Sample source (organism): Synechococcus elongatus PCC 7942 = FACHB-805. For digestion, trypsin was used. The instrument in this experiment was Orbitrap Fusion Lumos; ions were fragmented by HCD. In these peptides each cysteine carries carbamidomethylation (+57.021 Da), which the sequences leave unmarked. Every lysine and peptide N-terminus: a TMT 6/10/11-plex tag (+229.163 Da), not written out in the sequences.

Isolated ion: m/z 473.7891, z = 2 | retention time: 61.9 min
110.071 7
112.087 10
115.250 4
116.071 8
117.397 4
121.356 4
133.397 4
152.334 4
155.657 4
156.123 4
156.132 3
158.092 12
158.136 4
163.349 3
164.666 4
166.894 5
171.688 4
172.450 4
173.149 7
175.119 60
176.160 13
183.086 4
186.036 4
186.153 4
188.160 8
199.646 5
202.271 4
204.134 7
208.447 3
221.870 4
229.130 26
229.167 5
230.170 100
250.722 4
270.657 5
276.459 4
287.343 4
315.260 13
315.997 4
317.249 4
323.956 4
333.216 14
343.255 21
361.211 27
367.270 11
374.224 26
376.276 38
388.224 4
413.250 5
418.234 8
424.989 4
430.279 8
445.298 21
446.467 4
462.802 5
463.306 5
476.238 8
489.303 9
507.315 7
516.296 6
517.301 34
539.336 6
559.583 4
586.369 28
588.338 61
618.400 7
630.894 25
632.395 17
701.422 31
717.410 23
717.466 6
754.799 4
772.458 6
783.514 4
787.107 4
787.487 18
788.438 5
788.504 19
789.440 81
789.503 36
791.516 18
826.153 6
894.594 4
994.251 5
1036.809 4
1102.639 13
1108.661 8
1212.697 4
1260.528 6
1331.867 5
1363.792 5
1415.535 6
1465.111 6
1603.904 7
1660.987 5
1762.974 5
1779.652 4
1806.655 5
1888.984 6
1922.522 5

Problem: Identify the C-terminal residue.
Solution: Arginine, symbol R.

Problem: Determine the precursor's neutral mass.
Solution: Evaluating 2 × (m/z − 1.00728) gives 945.564 Da.

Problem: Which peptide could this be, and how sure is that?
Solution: MGVALAR
Match confidence: secure, 98%
Runners-up: none

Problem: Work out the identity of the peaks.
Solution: 112.087 imm. R-NH3, 158.092 y1-NH3, 175.119 y1, 229.130 y2-NH3, 230.170 tag ion, 333.216 a1, 361.211 b1, 413.250 y4-NH3, 418.234 b2, 430.279 y4, 489.303 a3, 517.301 b3, 586.369 y6, 588.338 b4, 701.422 b5, 772.458 b6

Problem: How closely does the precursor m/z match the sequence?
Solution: The calculated m/z is 473.7889, so the error is +0.4 ppm.

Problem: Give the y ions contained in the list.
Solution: y1, y4 and y6.

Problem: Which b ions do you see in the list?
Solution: b1, b2, b3, b4, b5 and b6.